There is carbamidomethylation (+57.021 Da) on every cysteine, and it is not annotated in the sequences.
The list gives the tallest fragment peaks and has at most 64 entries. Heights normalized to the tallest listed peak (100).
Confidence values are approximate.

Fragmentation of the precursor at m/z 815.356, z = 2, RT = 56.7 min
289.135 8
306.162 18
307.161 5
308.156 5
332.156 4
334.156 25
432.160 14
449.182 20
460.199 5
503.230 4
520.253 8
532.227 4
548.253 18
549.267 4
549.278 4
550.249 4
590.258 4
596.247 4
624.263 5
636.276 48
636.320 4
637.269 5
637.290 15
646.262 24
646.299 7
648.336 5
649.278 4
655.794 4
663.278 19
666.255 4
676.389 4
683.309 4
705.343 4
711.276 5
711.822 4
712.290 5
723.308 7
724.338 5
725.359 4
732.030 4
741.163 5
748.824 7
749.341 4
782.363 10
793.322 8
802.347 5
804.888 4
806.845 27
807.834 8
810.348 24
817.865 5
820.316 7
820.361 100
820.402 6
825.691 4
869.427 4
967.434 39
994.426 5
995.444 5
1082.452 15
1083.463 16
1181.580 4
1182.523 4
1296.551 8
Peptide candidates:
1) WFDVDFPSPGPHGGD (99%)
Modifications: none
Elemental formula: C76H96N18O23
Explained intensity: 60%
Termini: one end was not made by the enzyme
Stretches of unproven order: W1-F2, P9-D15
Peaks accounted for:
289.135 8 unknown
306.162 18 a2
307.161 5 unknown
308.156 5 unknown
332.156 4 unknown
334.156 25 b2
432.160 14 unknown
449.182 20 b3
460.199 5 unknown
503.230 4 unknown
520.253 8 a4
532.227 4 unknown
548.253 18 b4
549.267 4 unknown
549.278 4 unknown
550.249 4 unknown
590.258 4 unknown
596.247 4 unknown
624.263 5 unknown
636.276 48 y7
636.320 4 unknown
637.269 5 unknown
637.290 15 unknown
646.262 24 unknown
646.299 7 unknown
648.336 5 unknown
649.278 4 unknown
655.794 4 unknown
663.278 19 b5
666.255 4 unknown
676.389 4 unknown
683.309 4 unknown
705.343 4 unknown
711.276 5 unknown
711.822 4 unknown
712.290 5 unknown
723.308 7 y8
724.338 5 unknown
725.359 4 unknown
732.030 4 unknown
741.163 5 unknown
748.824 7 unknown
749.341 4 unknown
782.363 10 unknown
793.322 8 unknown
802.347 5 y9-H2O
804.888 4 unknown
806.845 27 precursor-NH3(2+)
807.834 8 unknown
810.348 24 b6
817.865 5 unknown
820.316 7 unknown
820.361 100 y9
820.402 6 unknown
825.691 4 unknown
869.427 4 unknown
967.434 39 y10
994.426 5 b8
995.444 5 unknown
1082.452 15 y11
1083.463 16 y11 iso1
1181.580 4 unknown
1182.523 4 unknown
1296.551 8 y13

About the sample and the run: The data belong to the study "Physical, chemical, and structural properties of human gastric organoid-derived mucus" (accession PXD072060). Organisms in this study: Homo sapiens and Sus scrofa domesticus. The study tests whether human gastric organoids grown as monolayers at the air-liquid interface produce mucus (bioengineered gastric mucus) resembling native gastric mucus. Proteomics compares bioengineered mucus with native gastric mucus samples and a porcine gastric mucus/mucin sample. Protein digestion was performed with trypsin. Source instrument: Bruker Daltonics timsTOF series.